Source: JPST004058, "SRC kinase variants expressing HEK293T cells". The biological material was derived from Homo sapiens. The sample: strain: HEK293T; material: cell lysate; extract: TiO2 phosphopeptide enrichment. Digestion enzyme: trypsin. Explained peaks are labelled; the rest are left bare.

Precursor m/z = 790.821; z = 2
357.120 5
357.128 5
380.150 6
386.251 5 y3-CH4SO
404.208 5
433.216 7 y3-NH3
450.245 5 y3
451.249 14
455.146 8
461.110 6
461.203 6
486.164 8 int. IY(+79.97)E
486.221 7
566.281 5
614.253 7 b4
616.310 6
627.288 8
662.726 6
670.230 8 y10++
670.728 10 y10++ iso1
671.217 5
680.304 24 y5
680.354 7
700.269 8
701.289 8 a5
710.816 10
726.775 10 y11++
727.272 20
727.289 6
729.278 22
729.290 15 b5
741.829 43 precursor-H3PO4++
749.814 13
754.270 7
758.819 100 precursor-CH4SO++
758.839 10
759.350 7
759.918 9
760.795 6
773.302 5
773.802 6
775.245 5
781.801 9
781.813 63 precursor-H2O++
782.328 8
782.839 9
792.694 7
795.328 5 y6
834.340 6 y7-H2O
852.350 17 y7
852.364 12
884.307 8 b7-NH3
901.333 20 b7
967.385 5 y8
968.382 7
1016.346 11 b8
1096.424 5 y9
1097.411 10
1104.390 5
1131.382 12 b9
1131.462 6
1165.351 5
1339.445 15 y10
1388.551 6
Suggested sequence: KIY(+79.97)EDGDDDM(+15.99)KR
Assignment confidence: 99%
Other candidates: n/a
Chemical formula: C61H98N17O28PS; Observed mass: 1579.627 Da